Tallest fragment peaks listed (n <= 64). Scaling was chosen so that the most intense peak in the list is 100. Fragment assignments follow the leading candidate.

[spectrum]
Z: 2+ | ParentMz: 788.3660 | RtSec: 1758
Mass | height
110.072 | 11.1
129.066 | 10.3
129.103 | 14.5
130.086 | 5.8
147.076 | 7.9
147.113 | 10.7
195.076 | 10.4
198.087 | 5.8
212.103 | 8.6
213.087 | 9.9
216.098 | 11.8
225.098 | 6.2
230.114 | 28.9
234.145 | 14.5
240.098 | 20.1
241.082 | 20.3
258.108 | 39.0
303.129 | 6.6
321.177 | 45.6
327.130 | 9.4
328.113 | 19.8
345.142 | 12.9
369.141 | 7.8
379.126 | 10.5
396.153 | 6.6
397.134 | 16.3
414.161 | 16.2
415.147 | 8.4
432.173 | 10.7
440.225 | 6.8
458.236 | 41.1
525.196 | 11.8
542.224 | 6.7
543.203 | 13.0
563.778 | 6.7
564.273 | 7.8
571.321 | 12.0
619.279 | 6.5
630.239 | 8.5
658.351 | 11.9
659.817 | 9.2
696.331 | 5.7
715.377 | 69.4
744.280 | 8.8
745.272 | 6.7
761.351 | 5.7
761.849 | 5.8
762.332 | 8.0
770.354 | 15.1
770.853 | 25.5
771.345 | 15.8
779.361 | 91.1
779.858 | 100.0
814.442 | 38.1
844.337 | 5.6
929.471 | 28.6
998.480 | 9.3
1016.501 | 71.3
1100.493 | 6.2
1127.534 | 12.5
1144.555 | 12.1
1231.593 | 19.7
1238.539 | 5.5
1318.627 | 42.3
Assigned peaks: 147.113 = y1, 234.145 = y2, 321.177 = y3, 458.236 = y4, 571.321 = y5, 658.351 = y6, 715.377 = y7, 814.442 = y8, 929.471 = y9, 1016.501 = y10, 1144.555 = y11, 1231.593 = y12, 1318.627 = y13, 659.817 = y13(2+), 258.108 = b2, 345.142 = b3, 432.173 = b4, 129.103 = y1-H2O, 130.086 = y1-NH3, 440.225 = y4-H2O, 1127.534 = y11-NH3, 563.778 = y11-H2O(2+), 564.273 = y11-NH3(2+), 240.098 = b2-H2O, 241.082 = b2-NH3, 327.130 = b3-H2O, 328.113 = b3-NH3, 414.161 = b4-H2O, 415.147 = b4-NH3, 542.224 = b5-H2O, 543.203 = b5-NH3, 630.239 = b6-NH3, 744.280 = b7-H2O, 844.337 = b8-NH3, 1100.493 = b11-H2O, 1238.539 = b12-NH3, 619.279 = b12-H2O(2+), 230.114 = a2, 779.361 = prec-H2O(2+), 779.858 = prec-NH3(2+), 198.087 = internal SQ-H2O, 216.098 = internal SQ, 225.098 = internal HS, 303.129 = internal SSQ, 110.072 = H immonium
Top candidate: QESSQSDVGSLHSSK
Confidence: very high, 99%
Molecular formula: C62H102N20O28
Calculated mass: 1574.7172 Da
Precursor mass error: +0.1 ppm
Share of listed intensity explained: 83%
Backbone bonds with an ion: 13 of 14
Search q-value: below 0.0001
Order taken from the database: Q1-E2

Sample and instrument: Species listed for the study: Homo sapiens and Mus musculus. The protease here was trypsin. The spectra were recorded on Q Exactive.